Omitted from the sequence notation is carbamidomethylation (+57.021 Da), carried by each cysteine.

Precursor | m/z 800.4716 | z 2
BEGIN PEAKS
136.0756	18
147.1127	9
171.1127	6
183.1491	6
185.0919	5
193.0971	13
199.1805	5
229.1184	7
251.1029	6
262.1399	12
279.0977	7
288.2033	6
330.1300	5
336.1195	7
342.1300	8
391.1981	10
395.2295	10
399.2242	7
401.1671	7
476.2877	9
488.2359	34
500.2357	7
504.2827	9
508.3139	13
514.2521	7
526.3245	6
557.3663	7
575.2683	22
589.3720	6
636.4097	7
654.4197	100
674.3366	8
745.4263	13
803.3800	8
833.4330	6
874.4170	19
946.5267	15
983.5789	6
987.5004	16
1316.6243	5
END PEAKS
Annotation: 147.11 [y1 +K], 557.37 [y5], 654.42 [y6 +P], 983.58 [y9 +TLD], 391.20 [b3 +KFD], 504.28 [b4 +I], 946.53 [b8], 636.41 [y6-H2O], 476.29 [a4], 395.23 [int. PPSL], 508.31 [int. PPSLI]
Best match: KFDIITLDPPSLIK
P(correct): 90%
Other possibilities: none
Error: +0.2 ppm
Share of listed intensity explained: 41%
Cleavages seen: 6 of 13
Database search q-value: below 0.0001
Source protein: Met-10+ like-protein (HMPREF0397_0168, D5RAD3)
Location: 288-301
Organism: Fusobacterium nucleatum
Measured neutral mass: 1598.929 Da
Likely also present: LGIDDVIAEVSPEDK [z=2] - 171.11 [b2], 262.14 [y2], 399.22 [b4], 488.24 [y4], 514.25 [b5], 575.27 [y5], 674.34 [y6], 803.38 [y7], 874.42 [y8], 987.50 [y9], 1316.62 [y12]

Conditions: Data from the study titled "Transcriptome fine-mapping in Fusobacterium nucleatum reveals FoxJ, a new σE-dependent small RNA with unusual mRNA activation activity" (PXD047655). The sample was sourced from Fusobacterium nucleatum subsp. nucleatum ATCC 23726. Experimental condition: strain: ATCC 23726; material: cells; genome: NZ_CP028109.1. Peptides were generated by digestion with trypsin. The measurements used Orbitrap Fusion as the mass spectrometer and HCD for fragmentation.